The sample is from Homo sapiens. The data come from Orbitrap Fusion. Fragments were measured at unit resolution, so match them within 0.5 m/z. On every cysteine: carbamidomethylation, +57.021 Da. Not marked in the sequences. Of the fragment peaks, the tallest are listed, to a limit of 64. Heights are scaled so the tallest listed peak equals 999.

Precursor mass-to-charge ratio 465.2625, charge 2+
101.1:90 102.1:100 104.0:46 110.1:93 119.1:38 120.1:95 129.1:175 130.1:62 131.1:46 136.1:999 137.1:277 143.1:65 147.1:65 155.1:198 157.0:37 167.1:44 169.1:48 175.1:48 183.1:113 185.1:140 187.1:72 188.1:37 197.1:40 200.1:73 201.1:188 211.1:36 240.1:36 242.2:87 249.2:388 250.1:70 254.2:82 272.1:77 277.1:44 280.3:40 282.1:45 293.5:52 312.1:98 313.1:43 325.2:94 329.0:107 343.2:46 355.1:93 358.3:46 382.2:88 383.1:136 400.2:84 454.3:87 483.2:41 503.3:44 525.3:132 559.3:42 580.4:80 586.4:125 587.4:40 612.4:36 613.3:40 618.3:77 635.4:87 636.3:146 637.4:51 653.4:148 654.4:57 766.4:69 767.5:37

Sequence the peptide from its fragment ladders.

At charge 2+, a precursor m/z of 465.2625 gives a neutral mass of 928.510 Da.

y ladder, starting at 19.018 for water plus a proton, read from the C-terminus:
y? 155.1: +136.1 = residues left unassigned
y? 254.2: +99.1 = V
y? 325.2: +71.0 = A
y? 454.3: +129.1 = E
y? 525.3: +71.0 = A
y? 653.4: +128.1 = K/Q
y? 766.4: +113.0 = L/I
From: last y ion; to: whole peptide (MH+); difference: 163.1 = Y

So far the sequence reads YL(K/Q)AEAV<gap 136.1>, with masses in place of the unread parts. Read L as L or I.

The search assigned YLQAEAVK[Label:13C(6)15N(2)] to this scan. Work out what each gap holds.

136.1 = K[Label:13C(6)15N(2)] (calculated 136.109)
Its calculated mass is 928.511 Da, and the precursor gives 928.510.

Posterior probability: 99%
Labelled peaks: 155.1 -> y1, 254.2 -> y2, 325.2 -> y3, 454.3 -> y4, 525.3 -> y5, 653.4 -> y6, 766.4 -> y7, 277.1 -> b2, 635.4 -> y6-H2O, 636.3 -> y6-NH3, 249.2 -> a2, 637.4 -> y6-NH3 isotope, 654.4 -> y6 isotope, 767.5 -> y7 isotope